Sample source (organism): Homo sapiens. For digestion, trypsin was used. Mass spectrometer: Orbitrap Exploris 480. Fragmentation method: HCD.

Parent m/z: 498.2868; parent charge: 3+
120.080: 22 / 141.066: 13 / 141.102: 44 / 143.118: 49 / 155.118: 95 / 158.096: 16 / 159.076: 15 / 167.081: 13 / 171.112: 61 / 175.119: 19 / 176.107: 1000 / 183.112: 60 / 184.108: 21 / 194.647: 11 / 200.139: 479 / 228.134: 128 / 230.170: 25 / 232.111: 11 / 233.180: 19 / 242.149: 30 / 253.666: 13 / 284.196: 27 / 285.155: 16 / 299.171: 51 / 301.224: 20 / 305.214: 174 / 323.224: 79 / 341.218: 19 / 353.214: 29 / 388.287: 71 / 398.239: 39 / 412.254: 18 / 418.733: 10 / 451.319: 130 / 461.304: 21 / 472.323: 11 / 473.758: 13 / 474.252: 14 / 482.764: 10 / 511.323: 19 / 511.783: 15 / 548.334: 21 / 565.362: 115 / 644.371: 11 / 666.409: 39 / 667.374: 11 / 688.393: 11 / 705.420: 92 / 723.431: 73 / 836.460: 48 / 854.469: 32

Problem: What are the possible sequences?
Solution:
* NIIGLQMGTNK(+304.21) - secure, 99%

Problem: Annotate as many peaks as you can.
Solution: a2 at 200.139 | tag ion at 305.214 | y1 at 451.319 | b2 at 228.134 | y2 at 565.362 | y4-18 at 705.420 | y4 at 723.431 | internal GLQ at 299.171 | y5-18 at 836.460 | b4 at 398.239 | y3 at 666.409 | y5 at 854.469 | y4-18^2 at 353.214 | internal IIG at 284.196 | y2-17 at 548.334 | b3 at 341.218 | b5 at 511.323 | internal IGLQ at 412.254 | y5-18^2 at 418.733 | y6-18^2 at 482.764

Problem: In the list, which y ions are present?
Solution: y1, y2, y3, y4 and y5.

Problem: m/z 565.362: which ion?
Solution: The peak at m/z 565.362 comes from y2, that is, the last 2 residues (NK), charge 1+.

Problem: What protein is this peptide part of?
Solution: Calponin-1 (CNN1, P51911), residues 162 to 172.

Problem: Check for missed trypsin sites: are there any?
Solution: Count: 0.